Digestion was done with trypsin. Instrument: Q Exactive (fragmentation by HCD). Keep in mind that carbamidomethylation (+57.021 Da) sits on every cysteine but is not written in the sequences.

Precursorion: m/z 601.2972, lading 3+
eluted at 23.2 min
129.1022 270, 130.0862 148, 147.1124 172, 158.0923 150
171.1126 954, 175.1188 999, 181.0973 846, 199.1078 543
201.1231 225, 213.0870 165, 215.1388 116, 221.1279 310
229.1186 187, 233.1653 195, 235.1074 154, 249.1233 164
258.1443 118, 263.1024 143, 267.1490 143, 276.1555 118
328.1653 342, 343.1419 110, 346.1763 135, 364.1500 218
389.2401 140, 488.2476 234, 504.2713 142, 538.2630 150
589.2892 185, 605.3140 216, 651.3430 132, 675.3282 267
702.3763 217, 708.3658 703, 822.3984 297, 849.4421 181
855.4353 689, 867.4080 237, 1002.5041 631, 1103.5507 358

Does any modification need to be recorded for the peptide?
No modification to report.

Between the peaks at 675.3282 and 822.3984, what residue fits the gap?
Between the peaks lies a gap of 147.0702, matching phenylalanine (F), for which the residue mass is 147.0684.

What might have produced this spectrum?
KPMNFGFLDFTDLEK [99%]

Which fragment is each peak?
y1 (147.1124); y2 (276.1555); y3 (389.2401); y4 (504.2713); y5 (605.3140); y7 (867.4080); b6 (675.3282); b7 (822.3984); y1-H2O (129.1022); y1-NH3 (130.0862); y2-H2O (258.1443)